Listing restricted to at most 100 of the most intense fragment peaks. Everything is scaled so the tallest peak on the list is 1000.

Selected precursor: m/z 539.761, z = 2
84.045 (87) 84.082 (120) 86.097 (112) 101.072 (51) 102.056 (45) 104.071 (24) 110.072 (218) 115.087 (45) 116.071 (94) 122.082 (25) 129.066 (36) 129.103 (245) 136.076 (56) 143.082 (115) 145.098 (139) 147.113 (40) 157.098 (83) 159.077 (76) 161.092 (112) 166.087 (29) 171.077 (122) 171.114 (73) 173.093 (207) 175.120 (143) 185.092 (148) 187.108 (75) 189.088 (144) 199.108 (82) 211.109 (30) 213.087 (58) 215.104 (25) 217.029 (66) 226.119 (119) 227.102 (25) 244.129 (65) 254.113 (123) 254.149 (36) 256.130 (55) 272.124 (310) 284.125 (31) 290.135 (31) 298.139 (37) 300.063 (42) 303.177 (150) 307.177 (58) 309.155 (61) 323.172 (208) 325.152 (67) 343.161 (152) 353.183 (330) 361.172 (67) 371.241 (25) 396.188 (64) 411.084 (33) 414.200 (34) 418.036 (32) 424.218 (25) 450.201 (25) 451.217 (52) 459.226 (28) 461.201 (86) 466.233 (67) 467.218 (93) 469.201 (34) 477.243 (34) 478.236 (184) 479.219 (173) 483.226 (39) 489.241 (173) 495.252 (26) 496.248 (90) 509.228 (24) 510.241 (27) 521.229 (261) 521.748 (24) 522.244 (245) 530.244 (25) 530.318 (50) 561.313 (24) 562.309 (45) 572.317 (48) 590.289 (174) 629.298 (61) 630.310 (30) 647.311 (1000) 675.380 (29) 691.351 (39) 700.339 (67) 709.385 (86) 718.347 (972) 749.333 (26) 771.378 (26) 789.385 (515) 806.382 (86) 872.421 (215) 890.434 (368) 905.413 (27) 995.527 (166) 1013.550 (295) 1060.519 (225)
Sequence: STTAAGTGEQR [near certain, 99%]
Modifications: none
Calculated mass: 1077.5051 Da
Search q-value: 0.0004
Protein: Nucleosome-remodeling factor subunit BPTF (BPTF, Q12830)
Position in protein: 2355-2365
Species: Homo sapiens
Observed mass: 1077.507 Da
Order taken from the database: A5-T7, G8-E9
Identified fragments: 84.045 Imm-E-H2O, 101.072 Imm-Q, 102.056 Imm-E, 115.087 int(AA-CO), 129.066 int(AG), 143.082 int(AA), 145.098 int(TA-CO), 159.077 int(GT), 161.092 a2, 171.077 b2-H2O, 173.093 int(TA), 175.120 y1, 189.088 b2, 226.119 int(TAA-H2O), 244.129 int(TAA), 272.124 b3-H2O, 290.135 b3, 303.177 y2, 343.161 b4-H2O, 361.172 b4, 414.200 b5-H2O, 489.241 y4, 496.248 y10++, 700.339 y7-H2O, 718.347 y7, 771.378 y8-H2O, 789.385 y8, 872.421 y9-H2O, 890.434 y9

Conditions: The sample derives from Homo sapiens. Digestion enzyme: none used. Instrument for these spectra: orbitrap.